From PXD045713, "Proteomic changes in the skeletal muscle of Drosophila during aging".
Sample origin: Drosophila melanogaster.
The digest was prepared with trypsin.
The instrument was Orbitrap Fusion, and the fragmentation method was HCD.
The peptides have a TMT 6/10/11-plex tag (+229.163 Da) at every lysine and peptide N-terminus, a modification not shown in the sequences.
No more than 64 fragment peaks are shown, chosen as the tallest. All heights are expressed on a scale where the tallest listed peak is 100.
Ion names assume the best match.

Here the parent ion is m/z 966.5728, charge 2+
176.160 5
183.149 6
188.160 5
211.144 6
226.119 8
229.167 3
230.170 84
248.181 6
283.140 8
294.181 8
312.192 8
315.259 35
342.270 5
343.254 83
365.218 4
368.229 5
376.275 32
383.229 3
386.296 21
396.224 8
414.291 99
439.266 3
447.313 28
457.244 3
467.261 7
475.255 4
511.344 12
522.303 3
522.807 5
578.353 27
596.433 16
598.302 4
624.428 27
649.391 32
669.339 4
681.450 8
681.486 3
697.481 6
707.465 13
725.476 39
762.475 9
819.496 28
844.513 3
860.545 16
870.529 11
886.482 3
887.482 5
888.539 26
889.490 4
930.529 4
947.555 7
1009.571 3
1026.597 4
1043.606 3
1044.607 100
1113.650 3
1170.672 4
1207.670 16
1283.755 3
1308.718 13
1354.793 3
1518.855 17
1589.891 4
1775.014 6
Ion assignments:
376.275 y1
447.313 y2
578.353 y3
649.391 y4
762.475 y5
819.496 y6
947.555 y7
1044.607 y8
522.807 y8++
1207.670 y9
1308.718 y10
1518.855 y12
1589.891 y13
343.254 b1
414.291 b2
511.344 b3
624.428 b4
725.476 b5
888.539 b6
1113.650 b8
1170.672 b9
1283.755 b10
1354.793 b11
930.529 y7-NH3
707.465 b5-H2O
870.529 b6-H2O
315.259 a1
386.296 a2
596.433 a4
697.481 a5
860.545 a6
183.149 internal PI-CO
211.144 internal PI
226.119 internal PQ
283.140 internal PQG
294.181 internal PIT-H2O
312.192 internal PIT
383.229 internal APIT
396.224 internal PQGL
467.261 internal PQGLA
475.255 internal PITY
598.302 internal PQGLAM
230.170 cleaved tag
ID: LAPITYPQGLAMAK - 0.99
Formula: C84[13C]8H152N18[15N]2O22S
Calculated monoisotopic mass: 1931.1320 Da
Share of listed intensity explained: 91%
Cleavages seen: 13 of 13
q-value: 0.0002
Species: Drosophila melanogaster
Order not fixed by the main ion series: none